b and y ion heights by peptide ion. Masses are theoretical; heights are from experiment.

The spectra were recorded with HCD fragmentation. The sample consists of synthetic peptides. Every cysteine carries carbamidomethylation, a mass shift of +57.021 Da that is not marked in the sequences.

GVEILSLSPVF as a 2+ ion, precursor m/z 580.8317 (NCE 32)
MZ: 157.097 relInt: 182 label: b2
MZ: 166.086 relInt: 999 label: y1
MZ: 265.155 relInt: 44 label: y2
MZ: 286.140 relInt: 232 label: b3
MZ: 362.207 relInt: 141 label: y3
MZ: 399.224 relInt: 114 label: b4
MZ: 449.239 relInt: 75 label: y4
MZ: 712.424 relInt: 36 label: b7
MZ: 799.456 relInt: 260 label: b8
MZ: 995.577 relInt: 91 label: b10

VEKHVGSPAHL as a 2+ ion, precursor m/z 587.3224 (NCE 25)
MZ: 229.118 relInt: 68 label: b2
MZ: 269.161 relInt: 219 label: y2
MZ: 340.198 relInt: 16 label: y3
MZ: 357.213 relInt: 136 label: b3
MZ: 409.219 relInt: 243 label: y8(2+)
MZ: 437.251 relInt: 191 label: y4
MZ: 473.267 relInt: 652 label: y9(2+)
MZ: 494.272 relInt: 106 label: b4
MZ: 521.775 relInt: 999 label: b10(2+)
MZ: 524.283 relInt: 71 label: y5
MZ: 537.788 relInt: 123 label: y10(2+)
MZ: 581.304 relInt: 626 label: y6
MZ: 593.341 relInt: 494 label: b5
MZ: 650.362 relInt: 52 label: b6
MZ: 680.373 relInt: 316 label: y7
MZ: 737.394 relInt: 106 label: b7
MZ: 817.432 relInt: 561 label: y8
MZ: 834.447 relInt: 6 label: b8
MZ: 905.484 relInt: 179 label: b9
MZ: 945.526 relInt: 62 label: y9

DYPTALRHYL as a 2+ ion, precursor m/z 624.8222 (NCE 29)
MZ: 132.102 relInt: 24 label: y1
MZ: 279.098 relInt: 56 label: b2
MZ: 295.165 relInt: 60 label: y2
MZ: 376.150 relInt: 8 label: b3
MZ: 386.727 relInt: 6 label: y6(2+)
MZ: 432.224 relInt: 16 label: y3
MZ: 437.251 relInt: 28 label: y7(2+)
MZ: 477.743 relInt: 42 label: b8(2+)
MZ: 485.777 relInt: 999 label: y8(2+)
MZ: 548.235 relInt: 7 label: b5
MZ: 559.275 relInt: 55 label: b9(2+)
MZ: 567.309 relInt: 110 label: y9(2+)
MZ: 588.325 relInt: 34 label: y4
MZ: 701.409 relInt: 57 label: y5
MZ: 772.446 relInt: 89 label: y6
MZ: 817.420 relInt: 20 label: b7
MZ: 873.494 relInt: 136 label: y7
MZ: 954.479 relInt: 39 label: b8
MZ: 970.547 relInt: 260 label: y8
MZ: 1117.542 relInt: 5 label: b9

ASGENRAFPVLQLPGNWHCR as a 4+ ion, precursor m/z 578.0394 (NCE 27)
MZ: 159.076 relInt: 153 label: b2
MZ: 175.119 relInt: 43 label: y1
MZ: 309.473 relInt: 26 label: y7(3+)
MZ: 335.150 relInt: 81 label: y2
MZ: 343.664 relInt: 64 label: b7(2+)
MZ: 415.180 relInt: 28 label: y6(2+)
MZ: 417.199 relInt: 123 label: b8(2+)
MZ: 427.549 relInt: 56 label: y10(3+)
MZ: 463.706 relInt: 996 label: y7(2+)
MZ: 465.725 relInt: 396 label: b9(2+)
MZ: 472.209 relInt: 80 label: y3
MZ: 492.922 relInt: 499 label: y12(3+)
MZ: 515.259 relInt: 157 label: b10(2+)
MZ: 520.248 relInt: 411 label: y8(2+)
MZ: 541.945 relInt: 44 label: y13(3+)
MZ: 571.801 relInt: 64 label: b11(2+)
MZ: 584.277 relInt: 164 label: y9(2+)
MZ: 615.284 relInt: 68 label: b6
MZ: 617.658 relInt: 23 label: y15(3+)
MZ: 635.831 relInt: 47 label: b12(2+)
MZ: 640.819 relInt: 529 label: y10(2+)
MZ: 655.672 relInt: 36 label: y16(3+)
MZ: 658.288 relInt: 65 label: y4
MZ: 686.322 relInt: 203 label: b7
MZ: 690.354 relInt: 140 label: y11(2+)
MZ: 712.346 relInt: 25 label: b19(3+)
MZ: 717.694 relInt: 221 label: y18(3+)
MZ: 738.880 relInt: 481 label: y12(2+)
MZ: 746.704 relInt: 119 label: y19(3+)
MZ: 772.331 relInt: 30 label: y5
MZ: 829.352 relInt: 75 label: y6
MZ: 833.390 relInt: 644 label: b8
MZ: 919.471 relInt: 41 label: b17(2+)
MZ: 926.405 relInt: 999 label: y7
MZ: 1029.511 relInt: 202 label: b10
MZ: 1039.489 relInt: 126 label: y8
MZ: 1142.595 relInt: 50 label: b11
MZ: 1167.548 relInt: 68 label: y9

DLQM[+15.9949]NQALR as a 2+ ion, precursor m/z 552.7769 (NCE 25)
MZ: 175.119 relInt: 331 label: y1
MZ: 229.118 relInt: 326 label: b2
MZ: 288.203 relInt: 234 label: y2
MZ: 301.174 relInt: 8 label: y5(2+)
MZ: 357.177 relInt: 216 label: b3
MZ: 359.240 relInt: 332 label: y3
MZ: 374.692 relInt: 21 label: y6(2+)
MZ: 438.721 relInt: 999 label: y7(2+)
MZ: 487.299 relInt: 151 label: y4
MZ: 495.263 relInt: 121 label: y8(2+)
MZ: 504.212 relInt: 109 label: b4
MZ: 601.342 relInt: 388 label: y5
MZ: 618.255 relInt: 26 label: b5
MZ: 746.314 relInt: 39 label: b6
MZ: 748.377 relInt: 572 label: y6
MZ: 817.351 relInt: 36 label: b7
MZ: 876.436 relInt: 332 label: y7
MZ: 930.435 relInt: 23 label: b8

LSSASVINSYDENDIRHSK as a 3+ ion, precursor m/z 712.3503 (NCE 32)
MZ: 147.113 relInt: 209 label: y1
MZ: 201.123 relInt: 491 label: b2
MZ: 234.145 relInt: 129 label: y2
MZ: 288.155 relInt: 103 label: b3
MZ: 371.204 relInt: 67 label: y3
MZ: 499.754 relInt: 54 label: y8(2+)
MZ: 638.799 relInt: 154 label: y10(2+)
MZ: 640.389 relInt: 327 label: y5
MZ: 682.315 relInt: 277 label: y11(2+)
MZ: 739.337 relInt: 612 label: y12(2+)
MZ: 795.879 relInt: 999 label: y13(2+)
MZ: 845.413 relInt: 349 label: y14(2+)
MZ: 869.459 relInt: 146 label: y7
MZ: 888.929 relInt: 659 label: y15(2+)
MZ: 924.448 relInt: 200 label: y16(2+)
MZ: 967.964 relInt: 627 label: y17(2+)
MZ: 998.501 relInt: 190 label: y8
MZ: 1011.480 relInt: 445 label: y18(2+)
MZ: 1113.528 relInt: 203 label: y9
MZ: 1276.592 relInt: 115 label: y10
MZ: 1363.624 relInt: 214 label: y11
MZ: 1477.667 relInt: 236 label: y12

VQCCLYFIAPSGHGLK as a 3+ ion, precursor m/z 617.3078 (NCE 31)
MZ: 147.113 relInt: 87 label: y1
MZ: 228.134 relInt: 139 label: b2
MZ: 317.218 relInt: 73 label: y3
MZ: 348.195 relInt: 360 label: y7(2+)
MZ: 383.714 relInt: 110 label: y8(2+)
MZ: 388.165 relInt: 36 label: b3
MZ: 454.277 relInt: 54 label: y4
MZ: 511.299 relInt: 93 label: y5
MZ: 548.196 relInt: 47 label: b4
MZ: 598.331 relInt: 150 label: y6
MZ: 661.280 relInt: 149 label: b5
MZ: 695.383 relInt: 999 label: y7
MZ: 766.421 relInt: 540 label: y8
MZ: 811.895 relInt: 45 label: y14(2+)
MZ: 824.343 relInt: 292 label: b6
MZ: 879.505 relInt: 208 label: y9
MZ: 971.411 relInt: 196 label: b7
MZ: 1026.573 relInt: 150 label: y10
MZ: 1189.636 relInt: 60 label: y11

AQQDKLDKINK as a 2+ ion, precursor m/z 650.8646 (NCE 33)
MZ: 147.113 relInt: 304 label: y1
MZ: 261.156 relInt: 507 label: y2
MZ: 286.145 relInt: 48 label: b5(2+)
MZ: 374.240 relInt: 144 label: y3
MZ: 927.489 relInt: 999 label: b8
MZ: 1040.573 relInt: 543 label: b9
MZ: 1154.616 relInt: 288 label: b10

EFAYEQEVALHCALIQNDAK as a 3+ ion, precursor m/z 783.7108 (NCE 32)
MZ: 147.113 relInt: 380 label: y1
MZ: 218.150 relInt: 770 label: y2
MZ: 277.118 relInt: 999 label: b2
MZ: 333.177 relInt: 479 label: y3
MZ: 348.155 relInt: 568 label: b3
MZ: 447.220 relInt: 633 label: y4
MZ: 575.278 relInt: 571 label: y5
MZ: 585.290 relInt: 669 label: y10(2+)
MZ: 641.832 relInt: 179 label: y11(2+)
MZ: 677.351 relInt: 500 label: y12(2+)
MZ: 688.362 relInt: 480 label: y6
MZ: 726.885 relInt: 501 label: y13(2+)
MZ: 791.406 relInt: 486 label: y14(2+)
MZ: 801.446 relInt: 315 label: y7
MZ: 855.436 relInt: 446 label: y15(2+)
MZ: 872.484 relInt: 365 label: y8
MZ: 919.957 relInt: 998 label: y16(2+)
MZ: 1001.489 relInt: 709 label: y17(2+)
MZ: 1032.514 relInt: 886 label: y9
MZ: 1037.007 relInt: 218 label: y18(2+)
MZ: 1169.573 relInt: 724 label: y10
MZ: 1282.657 relInt: 199 label: y11
MZ: 1353.694 relInt: 215 label: y12

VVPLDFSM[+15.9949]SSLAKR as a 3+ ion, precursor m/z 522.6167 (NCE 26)
MZ: 175.119 relInt: 19 label: y1
MZ: 199.144 relInt: 137 label: b2
MZ: 287.687 relInt: 2 label: y5(2+)
MZ: 303.214 relInt: 9 label: y2
MZ: 331.203 relInt: 3 label: y6(2+)
MZ: 374.251 relInt: 20 label: y3
MZ: 404.721 relInt: 3 label: y7(2+)
MZ: 448.237 relInt: 15 label: y8(2+)
MZ: 487.335 relInt: 18 label: y4
MZ: 521.771 relInt: 42 label: y9(2+)
MZ: 574.367 relInt: 15 label: y5
MZ: 579.285 relInt: 222 label: y10(2+)
MZ: 635.827 relInt: 103 label: y11(2+)
MZ: 661.399 relInt: 24 label: y6
MZ: 684.353 relInt: 999 label: y12(2+)
MZ: 733.887 relInt: 12 label: y13(2+)
MZ: 808.435 relInt: 8 label: y7
MZ: 895.467 relInt: 19 label: y8
MZ: 1042.535 relInt: 14 label: y9
MZ: 1157.562 relInt: 21 label: y10

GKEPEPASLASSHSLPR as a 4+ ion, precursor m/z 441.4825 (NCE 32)
MZ: 175.119 relInt: 231 label: y1
MZ: 186.124 relInt: 339 label: b2
MZ: 271.134 relInt: 103 label: b5(2+)
MZ: 272.172 relInt: 330 label: y2
MZ: 305.177 relInt: 300 label: y5(2+)
MZ: 315.166 relInt: 347 label: b3
MZ: 319.661 relInt: 238 label: b6(2+)
MZ: 348.693 relInt: 169 label: y6(2+)
MZ: 385.256 relInt: 177 label: y3
MZ: 392.209 relInt: 370 label: y7(2+)
MZ: 398.695 relInt: 30 label: b8(2+)
MZ: 408.223 relInt: 263 label: y12(3+)
MZ: 412.219 relInt: 293 label: b4
MZ: 427.728 relInt: 999 label: y8(2+)
MZ: 472.288 relInt: 727 label: y4
MZ: 484.270 relInt: 349 label: y9(2+)
MZ: 527.786 relInt: 798 label: y10(2+)
MZ: 541.262 relInt: 611 label: b5
MZ: 563.304 relInt: 337 label: y11(2+)
MZ: 569.300 relInt: 26 label: y16(3+)
MZ: 609.347 relInt: 330 label: y5
MZ: 611.831 relInt: 206 label: y12(2+)
MZ: 696.379 relInt: 315 label: y6
MZ: 709.352 relInt: 76 label: b7
MZ: 783.411 relInt: 625 label: y7
MZ: 796.384 relInt: 36 label: b8
MZ: 854.448 relInt: 659 label: y8
MZ: 967.532 relInt: 32 label: y9
MZ: 1054.564 relInt: 82 label: y10

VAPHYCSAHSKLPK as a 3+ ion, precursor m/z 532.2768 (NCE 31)
MZ: 147.113 relInt: 337 label: y1
MZ: 171.113 relInt: 472 label: b2
MZ: 244.166 relInt: 347 label: y2
MZ: 572.377 relInt: 177 label: y5
MZ: 595.803 relInt: 545 label: y10(2+)
MZ: 664.332 relInt: 525 label: y11(2+)
MZ: 712.859 relInt: 999 label: y12(2+)
MZ: 724.859 relInt: 232 label: b13(2+)
MZ: 748.377 relInt: 205 label: y13(2+)
MZ: 1190.599 relInt: 141 label: y10

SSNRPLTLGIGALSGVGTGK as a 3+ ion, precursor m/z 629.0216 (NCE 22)
MZ: 147.113 relInt: 10 label: y1
MZ: 175.071 relInt: 6 label: b2
MZ: 204.134 relInt: 75 label: y2
MZ: 305.182 relInt: 92 label: y3
MZ: 359.708 relInt: 73 label: y8(2+)
MZ: 362.203 relInt: 149 label: y4
MZ: 378.704 relInt: 24 label: b7(2+)
MZ: 395.227 relInt: 26 label: y9(2+)
MZ: 423.738 relInt: 80 label: y10(2+)
MZ: 435.246 relInt: 100 label: b8(2+)
MZ: 445.215 relInt: 37 label: b4
MZ: 461.272 relInt: 76 label: y5
MZ: 463.756 relInt: 430 label: b9(2+)
MZ: 480.280 relInt: 105 label: y11(2+)
MZ: 508.790 relInt: 84 label: y12(2+)
MZ: 518.293 relInt: 570 label: y6
MZ: 520.298 relInt: 509 label: b10(2+)
MZ: 548.809 relInt: 523 label: b11(2+)
MZ: 565.332 relInt: 49 label: y13(2+)
MZ: 584.328 relInt: 819 label: b12(2+)
MZ: 605.325 relInt: 874 label: y7
MZ: 615.856 relInt: 9 label: y14(2+)
MZ: 640.870 relInt: 360 label: b13(2+)
MZ: 655.352 relInt: 49 label: b6
MZ: 684.386 relInt: 332 label: b14(2+)
MZ: 712.896 relInt: 40 label: b15(2+)
MZ: 718.409 relInt: 462 label: y8
MZ: 720.925 relInt: 15 label: y16(2+)
MZ: 756.400 relInt: 97 label: b7
MZ: 762.431 relInt: 63 label: b16(2+)
MZ: 789.446 relInt: 270 label: y9
MZ: 790.941 relInt: 72 label: b17(2+)
MZ: 841.465 relInt: 42 label: b18(2+)
MZ: 846.468 relInt: 999 label: y10
MZ: 855.997 relInt: 13 label: y18(2+)
MZ: 869.484 relInt: 142 label: b8
MZ: 869.976 relInt: 5 label: b19(2+)
MZ: 926.505 relInt: 501 label: b9
MZ: 959.552 relInt: 55 label: y11
MZ: 1016.573 relInt: 104 label: y12
MZ: 1039.589 relInt: 122 label: b10
MZ: 1096.611 relInt: 46 label: b11
MZ: 1129.658 relInt: 6 label: y13
MZ: 1167.648 relInt: 110 label: b12